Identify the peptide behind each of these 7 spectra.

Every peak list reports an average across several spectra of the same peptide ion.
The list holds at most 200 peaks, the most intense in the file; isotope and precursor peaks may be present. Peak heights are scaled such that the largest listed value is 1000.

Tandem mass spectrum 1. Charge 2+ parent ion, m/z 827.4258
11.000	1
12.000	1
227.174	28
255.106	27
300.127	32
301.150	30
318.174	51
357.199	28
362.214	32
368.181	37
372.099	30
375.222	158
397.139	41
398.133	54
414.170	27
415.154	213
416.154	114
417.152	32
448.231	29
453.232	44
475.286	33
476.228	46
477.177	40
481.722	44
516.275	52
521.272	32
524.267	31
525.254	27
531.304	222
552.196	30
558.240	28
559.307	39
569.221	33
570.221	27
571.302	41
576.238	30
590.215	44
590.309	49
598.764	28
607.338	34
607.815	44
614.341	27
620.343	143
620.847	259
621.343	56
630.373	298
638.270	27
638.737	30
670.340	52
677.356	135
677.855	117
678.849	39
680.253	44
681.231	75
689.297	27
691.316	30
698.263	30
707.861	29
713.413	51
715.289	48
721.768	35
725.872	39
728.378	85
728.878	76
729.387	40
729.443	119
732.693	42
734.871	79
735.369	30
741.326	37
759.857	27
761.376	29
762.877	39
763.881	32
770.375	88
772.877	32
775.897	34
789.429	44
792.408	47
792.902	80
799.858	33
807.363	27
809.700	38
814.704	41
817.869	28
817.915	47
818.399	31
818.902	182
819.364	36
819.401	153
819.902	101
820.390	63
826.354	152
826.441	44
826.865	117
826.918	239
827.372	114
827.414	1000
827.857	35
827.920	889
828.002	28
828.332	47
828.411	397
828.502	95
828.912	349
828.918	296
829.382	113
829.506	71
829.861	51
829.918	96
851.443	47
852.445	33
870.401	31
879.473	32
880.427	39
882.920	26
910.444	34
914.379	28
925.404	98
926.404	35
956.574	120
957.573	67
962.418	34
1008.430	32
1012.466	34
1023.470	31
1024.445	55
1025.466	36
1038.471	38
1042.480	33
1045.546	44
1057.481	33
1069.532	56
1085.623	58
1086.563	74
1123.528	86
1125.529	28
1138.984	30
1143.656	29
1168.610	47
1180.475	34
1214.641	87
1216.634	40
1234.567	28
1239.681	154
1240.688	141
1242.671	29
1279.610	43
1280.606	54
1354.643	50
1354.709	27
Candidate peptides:
* AGGNDPGEQVVVGVLDK (very high, 99%)
Modifications: none; Bond coverage: 9 of 16
Annotated peaks:
ion	m/z
y3	375.22
y5	531.30
y6	630.37
y7	729.44
y9	956.57
y10	1085.62
y12	1239.68
y12(2+)	620.34
y13	1354.71
y14(2+)	734.87
b4	300.13
b5	415.15
b7	569.22
b8	698.26
b10	925.40
b11	1024.45
b12	1123.53
b14	1279.61
y3-H2O	357.20
y14-H2O(2+)	725.87
b5-H2O	397.14
b5-NH3	398.13
b7-NH3	552.20
b8-H2O	680.25
b8-NH3	681.23
precursor-H2O(2+)	818.40
precursor-NH3(2+)	818.90
precursor(2+)	827.41
b5 iso1	416.15
b5 iso2	417.15
y14(2+) iso1	735.37
precursor-NH3(2+) iso1	819.40
precursor-NH3(2+) iso2	819.90
precursor-NH3(2+) iso3	820.39
precursor(2+) iso1	827.92
precursor(2+) iso2	828.41
precursor(2+) iso3	828.91
precursor(2+) iso3	828.92
b10 iso1	926.40
y9 iso1	957.57
b11 iso1	1025.47
y12 iso1	1240.69
b14 iso1	1280.61

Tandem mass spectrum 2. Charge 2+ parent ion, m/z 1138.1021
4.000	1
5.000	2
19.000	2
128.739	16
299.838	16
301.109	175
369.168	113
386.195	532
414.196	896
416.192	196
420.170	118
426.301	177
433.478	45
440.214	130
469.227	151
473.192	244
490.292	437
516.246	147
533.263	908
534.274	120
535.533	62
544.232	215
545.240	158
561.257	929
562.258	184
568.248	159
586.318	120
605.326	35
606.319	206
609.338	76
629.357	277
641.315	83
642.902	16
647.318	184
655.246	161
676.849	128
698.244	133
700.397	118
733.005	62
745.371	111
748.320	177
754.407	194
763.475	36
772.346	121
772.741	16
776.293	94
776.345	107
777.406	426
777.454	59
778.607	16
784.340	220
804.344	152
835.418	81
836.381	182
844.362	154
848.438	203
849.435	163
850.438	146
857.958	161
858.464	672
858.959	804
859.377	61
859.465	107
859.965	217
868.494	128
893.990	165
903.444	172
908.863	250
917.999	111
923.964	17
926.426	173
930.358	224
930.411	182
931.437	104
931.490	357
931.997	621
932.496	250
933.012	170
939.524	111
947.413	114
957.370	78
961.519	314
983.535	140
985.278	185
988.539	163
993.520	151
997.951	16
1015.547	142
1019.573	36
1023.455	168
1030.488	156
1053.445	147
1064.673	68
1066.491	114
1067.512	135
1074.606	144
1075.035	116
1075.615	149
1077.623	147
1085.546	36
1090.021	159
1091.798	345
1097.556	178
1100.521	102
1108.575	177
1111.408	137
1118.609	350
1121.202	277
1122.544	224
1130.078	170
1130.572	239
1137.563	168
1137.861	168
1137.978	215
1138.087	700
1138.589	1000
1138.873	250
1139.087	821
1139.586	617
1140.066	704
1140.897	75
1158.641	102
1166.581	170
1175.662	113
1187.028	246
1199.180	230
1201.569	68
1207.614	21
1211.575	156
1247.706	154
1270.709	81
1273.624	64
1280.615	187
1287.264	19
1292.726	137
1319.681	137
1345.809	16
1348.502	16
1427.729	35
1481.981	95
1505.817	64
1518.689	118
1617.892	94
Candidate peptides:
* ADNIFPNSAVATLIAATDPFVK (very high, 99%)
Modifications: none; Bond coverage: 14 of 21
Annotated peaks:
ion	m/z
y4	490.29
y5	605.33
y7	777.41
y8	848.44
y9	961.52
y10	1074.61
y11	1175.66
y16	1617.89
y17(2+)	857.96
y18(2+)	931.49
b3	301.11
b4	414.20
b5	561.26
b7	772.35
b8	859.38
b9	930.41
b11	1100.52
b12	1201.57
b14	1427.73
y11-NH3	1158.64
y14-NH3(2+)	700.40
b5-NH3	544.23
a4	386.20
a5	533.26
precursor(2+)	1138.09
internal PNSAV	469.23
a5 iso1	534.27
b5-NH3 iso1	545.24
b5 iso1	562.26
y8 iso1	849.44
y8 iso2	850.44
y18(2+) iso1	932.00
y18(2+) iso2	932.50
y18(2+) iso3	933.01
y10 iso1	1075.62
precursor(2+) iso1	1138.59
precursor(2+) iso2	1139.09
precursor(2+) iso3	1139.59

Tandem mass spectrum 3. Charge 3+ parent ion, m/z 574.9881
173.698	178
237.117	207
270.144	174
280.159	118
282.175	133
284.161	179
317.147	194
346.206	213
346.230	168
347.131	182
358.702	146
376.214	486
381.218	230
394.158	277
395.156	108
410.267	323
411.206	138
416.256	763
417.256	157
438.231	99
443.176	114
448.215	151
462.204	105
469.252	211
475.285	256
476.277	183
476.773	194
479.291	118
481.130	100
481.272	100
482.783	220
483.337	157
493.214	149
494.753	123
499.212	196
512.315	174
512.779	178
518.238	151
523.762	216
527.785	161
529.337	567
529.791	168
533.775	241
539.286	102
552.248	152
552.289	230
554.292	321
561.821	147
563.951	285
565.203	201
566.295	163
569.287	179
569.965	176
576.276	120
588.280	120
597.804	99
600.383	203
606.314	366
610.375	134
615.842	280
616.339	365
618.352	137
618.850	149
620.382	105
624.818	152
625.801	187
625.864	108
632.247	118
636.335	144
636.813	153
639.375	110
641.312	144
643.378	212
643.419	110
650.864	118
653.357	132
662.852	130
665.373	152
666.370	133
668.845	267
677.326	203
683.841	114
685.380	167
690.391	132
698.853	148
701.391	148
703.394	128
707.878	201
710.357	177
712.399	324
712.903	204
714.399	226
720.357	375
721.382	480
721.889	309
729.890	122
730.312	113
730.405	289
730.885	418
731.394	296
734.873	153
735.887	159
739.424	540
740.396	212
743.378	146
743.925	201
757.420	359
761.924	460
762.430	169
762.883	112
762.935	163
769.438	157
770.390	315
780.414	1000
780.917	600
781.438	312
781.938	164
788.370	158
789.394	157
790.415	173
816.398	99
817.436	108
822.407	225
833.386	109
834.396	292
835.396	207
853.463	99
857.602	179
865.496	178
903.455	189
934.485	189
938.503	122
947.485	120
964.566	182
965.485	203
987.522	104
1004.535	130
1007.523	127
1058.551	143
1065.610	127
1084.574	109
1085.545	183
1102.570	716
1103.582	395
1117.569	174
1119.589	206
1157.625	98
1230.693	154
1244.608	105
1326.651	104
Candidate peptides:
* AEVSTIGTVQHVNLVR (high, 90%)
Modifications: none; Bond coverage: 9 of 15
Annotated peaks:
ion	m/z
y5	600.38
y7	865.50
y8	964.57
y8(2+)	482.78
y9	1065.61
y10(2+)	561.82
y11(2+)	618.35
y13(2+)	712.40
y14(2+)	761.92
b13(2+)	668.85
y13-H2O(2+)	703.39
y15-H2O(2+)	817.44
y11(2+) iso1	618.85
y13(2+) iso1	712.90
y14(2+) iso1	762.43
y14(2+) iso2	762.94

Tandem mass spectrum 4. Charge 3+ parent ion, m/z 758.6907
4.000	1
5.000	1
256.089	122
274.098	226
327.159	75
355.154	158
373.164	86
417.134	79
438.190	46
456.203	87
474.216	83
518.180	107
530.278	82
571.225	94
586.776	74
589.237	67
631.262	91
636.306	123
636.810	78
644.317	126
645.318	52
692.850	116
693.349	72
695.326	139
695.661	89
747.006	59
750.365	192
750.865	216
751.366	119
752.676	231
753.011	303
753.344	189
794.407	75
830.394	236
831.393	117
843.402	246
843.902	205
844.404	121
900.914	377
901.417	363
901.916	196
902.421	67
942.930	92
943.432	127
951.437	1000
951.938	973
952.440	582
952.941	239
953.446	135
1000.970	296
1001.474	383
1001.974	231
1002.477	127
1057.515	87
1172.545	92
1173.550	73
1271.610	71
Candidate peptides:
* DGTVTDWDIVDNIWNHAFR (very high, 99%)
Modifications: none; Bond coverage: 12 of 18
Annotated peaks:
ion	m/z
y4	530.28
y5	644.32
y6	830.39
y8	1057.52
y9	1172.55
y9(2+)	586.78
y10	1271.61
y10(2+)	636.31
y11(2+)	692.85
y12(2+)	750.37
y13(2+)	843.40
y14(2+)	900.91
y15(2+)	951.44
y16(2+)	1000.97
b3	274.10
b4	373.16
b5	474.22
b6	589.24
y15-NH3(2+)	942.93
b3-H2O	256.09
b4-H2O	355.15
b5-H2O	456.20
b6-H2O	571.23
precursor-H2O(3+)	752.68
internal DWD	417.13
internal TDWD	518.18
y10(2+) iso1	636.81
y5 iso1	645.32
y11(2+) iso1	693.35
y12(2+) iso1	750.87
y12(2+) iso2	751.37
precursor-H2O(3+) iso1	753.01
precursor-H2O(3+) iso2	753.34
y6 iso1	831.39
y13(2+) iso1	843.90
y13(2+) iso2	844.40
y14(2+) iso1	901.42
y14(2+) iso2	901.92
y14(2+) iso3	902.42
y15-NH3(2+) iso1	943.43
y15(2+) iso1	951.94
y15(2+) iso2	952.44
y15(2+) iso3	952.94
y16(2+) iso1	1001.47
y16(2+) iso2	1001.97
y16(2+) iso3	1002.48
y9 iso1	1173.55

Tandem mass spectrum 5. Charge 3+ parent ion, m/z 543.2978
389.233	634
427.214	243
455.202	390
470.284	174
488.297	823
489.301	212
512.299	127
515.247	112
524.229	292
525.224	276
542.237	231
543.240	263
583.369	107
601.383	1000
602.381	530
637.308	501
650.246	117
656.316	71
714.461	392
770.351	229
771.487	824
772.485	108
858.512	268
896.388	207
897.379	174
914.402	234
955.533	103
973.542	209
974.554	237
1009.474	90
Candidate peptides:
* DPLESIDSGLLVIEK (very high, 99%)
Modifications: none; Bond coverage: 8 of 14
Annotated peaks:
ion	m/z
y3	389.23
y4	488.30
y5	601.38
y6	714.46
y7	771.49
y8	858.51
y9	973.54
b4	455.20
b7	770.35
b9	914.40
y4-H2O	470.28
y5-H2O	583.37
y9-H2O	955.53
b5-H2O	524.23
b6-H2O	637.31
b9-H2O	896.39
b10-H2O	1009.47
a4	427.21
y4 iso1	489.30
y5 iso1	602.38
y7 iso1	772.49
b9-H2O iso1	897.38
y9 iso1	974.55

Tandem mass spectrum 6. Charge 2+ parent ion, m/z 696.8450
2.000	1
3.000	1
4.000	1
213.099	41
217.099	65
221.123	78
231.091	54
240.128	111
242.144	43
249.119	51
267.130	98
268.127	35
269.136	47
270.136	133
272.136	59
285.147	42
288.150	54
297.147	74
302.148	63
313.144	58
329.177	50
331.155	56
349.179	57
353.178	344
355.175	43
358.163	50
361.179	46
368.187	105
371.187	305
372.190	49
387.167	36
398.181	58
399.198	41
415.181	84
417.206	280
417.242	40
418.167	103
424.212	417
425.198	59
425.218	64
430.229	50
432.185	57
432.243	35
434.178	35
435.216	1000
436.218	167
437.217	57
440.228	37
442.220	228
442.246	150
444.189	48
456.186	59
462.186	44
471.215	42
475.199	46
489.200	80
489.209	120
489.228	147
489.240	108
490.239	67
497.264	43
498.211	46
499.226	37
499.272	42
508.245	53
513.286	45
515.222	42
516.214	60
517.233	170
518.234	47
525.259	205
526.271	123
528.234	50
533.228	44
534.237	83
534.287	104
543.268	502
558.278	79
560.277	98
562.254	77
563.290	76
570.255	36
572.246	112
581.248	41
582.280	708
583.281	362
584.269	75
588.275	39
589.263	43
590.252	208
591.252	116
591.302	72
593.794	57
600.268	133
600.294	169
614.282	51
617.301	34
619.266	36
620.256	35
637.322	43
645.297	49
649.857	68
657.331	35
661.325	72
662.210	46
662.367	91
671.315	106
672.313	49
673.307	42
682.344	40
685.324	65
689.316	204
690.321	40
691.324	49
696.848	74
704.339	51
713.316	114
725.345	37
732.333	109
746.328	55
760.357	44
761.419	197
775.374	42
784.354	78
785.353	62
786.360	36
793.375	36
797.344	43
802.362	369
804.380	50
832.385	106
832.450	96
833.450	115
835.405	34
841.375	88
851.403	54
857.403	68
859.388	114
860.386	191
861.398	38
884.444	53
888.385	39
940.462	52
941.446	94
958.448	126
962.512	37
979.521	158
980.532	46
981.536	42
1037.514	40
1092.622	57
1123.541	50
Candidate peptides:
* (ac)-AGVTATGMAGVPATF (very high, 99%)
Modifications: acetylation on the N-terminus; Bond coverage: 9 of 14
Annotated peaks:
ion	m/z
y2	267.13
y4	435.22
y5	534.29
y6	591.30
y8	793.38
y12	1123.54
b3	270.14
b4	371.19
b5	442.22
b6	543.27
b7	600.29
b9	802.36
b10	859.39
b11	958.45
y2-H2O	249.12
y4-H2O	417.21
y8-H2O	775.37
y9-H2O	832.39
b4-H2O	353.18
b5-H2O	424.21
b6-H2O	525.26
b7-H2O	582.28
b8-H2O	713.32
b9-H2O	784.35
b10-H2O	841.38
a3	242.14
internal GVTA	329.18
internal TATG	331.16
b4 iso1	372.19
b5-H2O iso1	425.22
y4 iso1	436.22
y4 iso2	437.22
b6-H2O iso1	526.27
b7-H2O iso1	583.28
b9-H2O iso1	785.35
b9-H2O iso2	786.36

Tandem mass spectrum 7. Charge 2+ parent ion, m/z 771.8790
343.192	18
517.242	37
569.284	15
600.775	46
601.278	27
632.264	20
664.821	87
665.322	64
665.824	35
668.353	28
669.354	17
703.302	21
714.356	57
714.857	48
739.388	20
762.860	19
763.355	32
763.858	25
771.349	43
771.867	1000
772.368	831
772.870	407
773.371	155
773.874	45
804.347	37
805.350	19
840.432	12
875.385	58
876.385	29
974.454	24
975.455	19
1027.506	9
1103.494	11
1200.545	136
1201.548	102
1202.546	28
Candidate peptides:
* DVKPEVATADGGNNR (very high, 99%)
Modifications: none; Bond coverage: 10 of 14
Annotated peaks:
ion	m/z
y5	517.24
y6	632.26
y7	703.30
y8	804.35
y9	875.39
y10	974.45
y11	1103.49
y12	1200.55
y12(2+)	600.78
y13(2+)	664.82
y14(2+)	714.36
b3	343.19
b5	569.28
b6	668.35
b7	739.39
b8	840.43
precursor-H2O(2+)	762.86
precursor-NH3(2+)	763.36
precursor(2+)	771.87
y12(2+) iso1	601.28
y13(2+) iso1	665.32
y13(2+) iso2	665.82
b6 iso1	669.35
y14(2+) iso1	714.86
precursor-NH3(2+) iso1	763.86
precursor(2+) iso1	772.37
precursor(2+) iso2	772.87
precursor(2+) iso3	773.37
y8 iso1	805.35
y9 iso1	876.39
y10 iso1	975.46
y12 iso1	1201.55
y12 iso2	1202.55

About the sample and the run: Sample origin: Zea mays. Method used for fragmentation: CID.